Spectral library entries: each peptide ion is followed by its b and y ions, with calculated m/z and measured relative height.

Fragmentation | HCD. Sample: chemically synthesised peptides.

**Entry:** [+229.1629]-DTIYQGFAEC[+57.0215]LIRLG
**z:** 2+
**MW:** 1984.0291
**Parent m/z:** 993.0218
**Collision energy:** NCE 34
  Peak m/z  Rel. Int.      label
   345.197         89         b1
   446.245        100         b2
   458.309         15         y4
   559.329         80         b3
   571.393         10         y5
   722.392         63         b4
   731.423         38         y6
   850.451         39         b5
   860.466          9         y7
   898.964         40      b13^2
   907.472         39         b6
   931.503         19         y8
  1054.541         30         b7
  1078.571          8         y9
  1125.578         17         b8
  1135.593         60        y10
  1254.620         29         b9
  1263.651         36        y11
  1414.651         14        b10
  1426.715         70        y12
  1539.799         19        y13
  1640.846         37        y14
$$$$

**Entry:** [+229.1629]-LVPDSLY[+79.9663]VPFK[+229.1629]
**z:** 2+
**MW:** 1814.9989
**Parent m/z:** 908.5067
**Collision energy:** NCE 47
  Peak m/z  Rel. Int.      label
   343.254        100         b1
   376.276         30         y1
   442.323         34         b2
   523.344          8         y2
   620.397         34         y3
   654.402         10         b4
   719.465          3         y4
   741.434          6         b5
   854.518          3         b6
$$$$

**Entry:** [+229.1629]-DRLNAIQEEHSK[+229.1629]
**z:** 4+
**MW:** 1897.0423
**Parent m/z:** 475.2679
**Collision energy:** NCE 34
  Peak m/z  Rel. Int.      label
   251.153          4       b2^2
   300.687         33       y3^2
   345.197          3         b1
   364.716          3       b4^2
   365.208         11       y4^2
   376.276         24         y1
   400.235          9       b5^2
   429.730          2       y5^2
   456.777         22       b6^2
   463.308        100         y2
   479.255         29      b10^3
   493.759          5       y6^2
   508.265          9      b11^3
   518.625          1      y11^3
   520.806         36       b7^2
   550.301          3       y7^2
   585.327         65       b8^2
   585.819         33       y8^2
   600.367         11         y3
   649.849         61       b9^2
   718.378          1      b10^2
   729.409          1         y4
   912.546          2         b6
$$$$

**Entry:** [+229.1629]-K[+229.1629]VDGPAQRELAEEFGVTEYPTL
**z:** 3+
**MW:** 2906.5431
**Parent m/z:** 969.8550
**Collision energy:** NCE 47
  Peak m/z  Rel. Int.      label
   132.102         20         y1
   233.150        100         y2
   294.218         11       b1^2
   330.202         65         y3
   343.752          4       b2^2
   401.265         88       b3^2
   429.776         11       b4^2
   478.302          8       b5^2
   513.821         15       b6^2
   577.850         16       b7^2
   587.428         63         b1
   622.308          6         y5
   655.901          5       b8^2
   686.497         10         b2
   720.422          8       b9^2
   776.964          2      b10^2
   801.523         87         b3
   812.483          4      b11^2
   858.545          6         b4
   877.004         11      b12^2
   941.525         14      b13^2
  1015.060          3      b14^2
  1026.635          4         b6
  1043.570          7      b15^2
  1154.693          4         b7
$$$$

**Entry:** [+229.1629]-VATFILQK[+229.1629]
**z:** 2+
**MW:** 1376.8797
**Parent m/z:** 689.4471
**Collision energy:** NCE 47
  Peak m/z  Rel. Int.      label
   329.239        100         b1
   376.276         83         y1
   400.276         85         b2
   501.323         86         b3
   504.334         33         y2
   617.418         32         y3
   648.392         69         b4
   730.502          9         y4
   761.476         33         b5
   874.560         11         b6
   877.571          7         y5
  1049.656          7         y7
$$$$